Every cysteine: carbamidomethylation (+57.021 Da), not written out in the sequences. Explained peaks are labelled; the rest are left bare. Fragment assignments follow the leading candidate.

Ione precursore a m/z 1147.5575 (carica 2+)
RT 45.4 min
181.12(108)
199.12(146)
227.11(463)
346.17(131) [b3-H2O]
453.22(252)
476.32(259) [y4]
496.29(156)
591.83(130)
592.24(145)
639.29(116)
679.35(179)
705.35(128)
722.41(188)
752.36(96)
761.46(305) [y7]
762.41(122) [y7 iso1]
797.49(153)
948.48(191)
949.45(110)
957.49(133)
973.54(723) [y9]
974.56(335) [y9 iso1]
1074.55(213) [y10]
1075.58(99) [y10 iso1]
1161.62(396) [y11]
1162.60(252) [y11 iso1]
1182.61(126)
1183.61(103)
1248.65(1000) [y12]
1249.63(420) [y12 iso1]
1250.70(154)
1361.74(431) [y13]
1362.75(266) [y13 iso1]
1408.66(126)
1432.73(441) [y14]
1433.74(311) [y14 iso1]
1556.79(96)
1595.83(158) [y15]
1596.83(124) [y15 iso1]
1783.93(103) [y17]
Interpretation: LYSFSTYALSSTPDGLDMGLR (near certain, 99%)
Elemental formula: C102H156N24O34S | Theoretical neutral mass: 2293.0936 Da | Precursor mass error: +3.0 ppm | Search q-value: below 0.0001

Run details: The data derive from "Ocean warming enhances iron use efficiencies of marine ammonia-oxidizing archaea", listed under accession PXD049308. The origin of the sample is Nitrosopumilus maritimus SCM1. Conditions of this sample: strain: SCM1; material: whole cells; medium: trace metal clean medium with 1 mM ammonia. Proteolytic enzyme: trypsin. For these measurements the instrument was Orbitrap Fusion. The fragment scans are low resolution (about ±0.5 m/z).